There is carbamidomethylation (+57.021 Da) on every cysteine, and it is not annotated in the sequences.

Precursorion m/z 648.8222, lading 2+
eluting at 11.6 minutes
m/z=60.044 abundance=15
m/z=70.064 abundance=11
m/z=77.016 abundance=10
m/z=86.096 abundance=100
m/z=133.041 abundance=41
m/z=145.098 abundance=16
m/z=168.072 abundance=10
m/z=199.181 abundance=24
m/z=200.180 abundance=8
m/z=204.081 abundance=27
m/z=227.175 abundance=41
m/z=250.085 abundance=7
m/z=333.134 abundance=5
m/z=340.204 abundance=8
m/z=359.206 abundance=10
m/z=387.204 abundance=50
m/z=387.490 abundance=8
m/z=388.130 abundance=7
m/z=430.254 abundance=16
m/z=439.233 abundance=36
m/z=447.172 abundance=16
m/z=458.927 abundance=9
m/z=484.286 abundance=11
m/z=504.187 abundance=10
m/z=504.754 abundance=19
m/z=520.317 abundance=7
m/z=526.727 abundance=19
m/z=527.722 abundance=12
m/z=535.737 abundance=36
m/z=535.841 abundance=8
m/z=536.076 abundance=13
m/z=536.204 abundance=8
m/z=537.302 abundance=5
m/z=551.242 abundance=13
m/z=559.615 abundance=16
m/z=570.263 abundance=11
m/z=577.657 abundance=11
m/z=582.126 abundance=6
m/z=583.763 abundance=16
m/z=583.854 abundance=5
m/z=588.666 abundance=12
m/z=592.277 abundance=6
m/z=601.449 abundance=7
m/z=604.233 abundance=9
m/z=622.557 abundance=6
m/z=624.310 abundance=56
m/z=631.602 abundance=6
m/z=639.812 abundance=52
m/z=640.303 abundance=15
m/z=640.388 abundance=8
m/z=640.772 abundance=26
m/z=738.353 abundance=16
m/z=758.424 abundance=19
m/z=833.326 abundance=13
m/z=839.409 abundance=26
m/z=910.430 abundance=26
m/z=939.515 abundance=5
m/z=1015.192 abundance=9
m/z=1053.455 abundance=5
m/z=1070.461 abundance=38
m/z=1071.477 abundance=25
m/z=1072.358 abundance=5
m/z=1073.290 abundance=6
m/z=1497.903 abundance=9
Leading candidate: LICATNGQTYR [99%]
Modifications: only the fixed ones
Theoretical neutral mass: 1295.6292 Da
Precursor mass error: +0.5 ppm
Bond coverage: 7 of 10
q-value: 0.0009
Protein: Kazal-like domain-containing protein (LOC102149479, A0A9L0S0X5)
Protein's organism: Equus caballus
Observed mass: 1295.630 Da
Order taken from the database: G7-Q8, T9-R11
Peak assignments: 439.233 = y3 | 624.310 = y5 | 738.353 = y6 | 839.409 = y7 | 910.430 = y8 | 1070.461 = y9 | 535.737 = y9(2+) | 592.277 = y10(2+) | 227.175 = b2 | 387.204 = b3 | 1053.455 = y9-17 | 526.727 = y9-18(2+) | 583.763 = y10-17(2+) | 199.181 = a2 | 359.206 = a3 | 639.812 = parent-18(2+) | 640.303 = parent-17(2+) | 86.096 = L/I immonium | 133.041 = C(cam) immonium

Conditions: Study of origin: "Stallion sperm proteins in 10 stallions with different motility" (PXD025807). The material is from Equus caballus. Conditions of this sample: material: spermatozoa; method: reversed-phase UHPLC, positive ESI, Q-TOF, auto MS/MS, label-free. The protein sample was treated with trypsin for digestion. Tandem mass spectra were obtained by CID.